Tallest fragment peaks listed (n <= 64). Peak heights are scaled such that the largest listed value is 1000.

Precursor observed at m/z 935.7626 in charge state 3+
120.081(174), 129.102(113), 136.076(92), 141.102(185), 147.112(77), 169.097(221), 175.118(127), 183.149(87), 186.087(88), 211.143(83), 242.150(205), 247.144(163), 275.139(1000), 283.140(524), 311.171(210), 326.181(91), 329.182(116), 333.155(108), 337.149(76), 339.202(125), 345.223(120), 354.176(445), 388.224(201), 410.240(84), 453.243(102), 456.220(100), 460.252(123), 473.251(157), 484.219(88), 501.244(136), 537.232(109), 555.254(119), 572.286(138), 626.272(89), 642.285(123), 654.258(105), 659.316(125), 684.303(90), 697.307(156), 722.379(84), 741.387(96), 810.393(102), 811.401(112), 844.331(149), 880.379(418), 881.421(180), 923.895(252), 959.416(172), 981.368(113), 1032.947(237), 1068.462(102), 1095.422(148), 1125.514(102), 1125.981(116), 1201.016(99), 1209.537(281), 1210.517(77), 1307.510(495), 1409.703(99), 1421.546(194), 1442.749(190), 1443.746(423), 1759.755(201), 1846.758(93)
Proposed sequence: (fo)-FVLPANAFASPLQNPDNHC(cam)FC(cam)TEK
Assignment confidence: 0.80
Neutral mass: 2804.266 Da
Fragment assignments:
147.112	y1 +K
537.232	y4 +C(cam)TE
684.303	y5 +F
844.331	y6 +C(cam)
1095.422	y8 +NH
1307.510	y10 +PD
654.258	y10++
1421.546	y11 +N
1759.755	y14 +PLQ
880.379	y14++
1846.758	y15 +S
923.895	y15++
959.416	y16++ +A
1032.947	y17++ +F
1068.462	y18++ +A
1209.537	y21++ +PAN
275.139	b2 +(fo)-FV
388.224	b3 +L
741.387	b7
129.102	y1-H2O
1201.016	y21-NH3++
247.144	a2
141.102	int. PA-CO
169.097	int. PA
183.149	int. LP-CO
186.087	int. AN
211.143	int. LP
242.150	int. LQ
283.140	int. PAN
333.155	int. NAF
339.202	int. PLQ
354.176	int. PANA
453.243	int. PLQN
501.244	int. PANAF
120.081	imm F

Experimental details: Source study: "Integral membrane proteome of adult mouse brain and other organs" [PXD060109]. The sample derives from Mus musculus. Sample conditions: genotype: wild type; material: heart; extract: integral membrane fraction (carbonate-extracted); time: adult. The digest was prepared with trypsin.